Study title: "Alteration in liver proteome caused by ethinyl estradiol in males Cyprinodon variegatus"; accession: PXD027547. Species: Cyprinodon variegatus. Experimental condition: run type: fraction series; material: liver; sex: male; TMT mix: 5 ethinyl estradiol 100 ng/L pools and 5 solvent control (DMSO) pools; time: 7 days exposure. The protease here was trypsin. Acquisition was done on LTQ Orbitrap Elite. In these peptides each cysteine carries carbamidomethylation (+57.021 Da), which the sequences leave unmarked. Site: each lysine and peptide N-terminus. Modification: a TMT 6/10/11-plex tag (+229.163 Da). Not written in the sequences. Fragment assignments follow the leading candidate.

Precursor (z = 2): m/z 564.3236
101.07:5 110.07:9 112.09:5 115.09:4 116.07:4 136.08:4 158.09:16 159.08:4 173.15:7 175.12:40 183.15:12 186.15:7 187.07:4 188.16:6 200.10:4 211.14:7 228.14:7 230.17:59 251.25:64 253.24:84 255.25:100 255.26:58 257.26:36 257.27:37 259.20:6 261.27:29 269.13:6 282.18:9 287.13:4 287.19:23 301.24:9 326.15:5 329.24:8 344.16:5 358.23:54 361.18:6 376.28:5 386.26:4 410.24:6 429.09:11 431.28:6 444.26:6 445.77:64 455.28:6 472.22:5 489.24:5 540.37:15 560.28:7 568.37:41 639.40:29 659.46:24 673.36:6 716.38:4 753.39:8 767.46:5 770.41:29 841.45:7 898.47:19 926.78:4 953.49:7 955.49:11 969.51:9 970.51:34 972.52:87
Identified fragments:
101.07: Q immonium
112.09: R-NH3 immonium
158.09: y1-NH3
175.12: y1
230.17: tag ion
259.20: a1
282.18: APL internal
287.13: y2-NH3
287.19: b1
344.16: y3-NH3
358.23: b2
361.18: y3
410.24: PLAQ internal
455.28: b3
472.22: y4-NH3
489.24: y4
540.37: a4
560.28: y5
568.37: b4
639.40: b5
673.36: y6
753.39: y7-NH3
767.46: b6
770.41: y7
841.45: y8
Peptide matches:
  GAPLAQGER, probability 99%
Modified residues: only the fixed ones; Precursor mass error: +2.6 ppm; Backbone bonds with an ion: 7 of 8; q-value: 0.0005; Measured neutral mass: 1126.633 Da; Order not shown by the fragments: G7-E8